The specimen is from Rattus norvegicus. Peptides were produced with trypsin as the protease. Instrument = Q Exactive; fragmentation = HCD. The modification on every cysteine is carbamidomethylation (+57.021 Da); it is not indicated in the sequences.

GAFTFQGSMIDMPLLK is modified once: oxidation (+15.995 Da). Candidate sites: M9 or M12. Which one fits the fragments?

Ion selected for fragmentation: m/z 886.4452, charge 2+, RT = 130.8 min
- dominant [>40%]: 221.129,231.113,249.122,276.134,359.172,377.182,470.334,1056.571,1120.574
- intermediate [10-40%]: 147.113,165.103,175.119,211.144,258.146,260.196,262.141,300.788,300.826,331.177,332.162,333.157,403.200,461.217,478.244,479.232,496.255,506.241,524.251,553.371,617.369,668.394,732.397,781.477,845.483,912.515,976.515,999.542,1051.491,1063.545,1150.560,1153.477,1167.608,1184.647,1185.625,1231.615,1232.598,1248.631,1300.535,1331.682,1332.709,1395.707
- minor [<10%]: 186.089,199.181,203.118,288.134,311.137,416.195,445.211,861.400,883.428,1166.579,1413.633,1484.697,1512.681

Site assignment: M12 (GAFTFQGSMIDM(ox)PLLK). Ion evidence (y5 at 617.369, y6 at 732.397 and y7 at 845.483) fits M12, not M9.

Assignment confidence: secure
Fragment ions: 147.11 y1 | 186.09 int. QG | 211.14 int. PL | 221.13 int. FT-28 | 231.11 int. FT-18 | 249.12 int. FT | 260.20 y2 | 276.13 b3 | 332.16 int. SMI | 333.16 int. FQG | 359.17 b4-18 | 377.18 b4 | 470.33 y4 | 496.26 a5 | 506.24 b5-18 | 524.25 b5 | 553.37 y5-64 | 617.37 y5 | 668.39 y6-64 | 732.40 y6 | 781.48 y7-64 | 845.48 y7 | 976.52 y8 | 1056.57 y10-64 | 1063.55 y9 | 1120.57 y10 | 1231.62 y11-17 | 1248.63 y11 | 1395.71 y12 | 1484.70 a14 | 1512.68 b14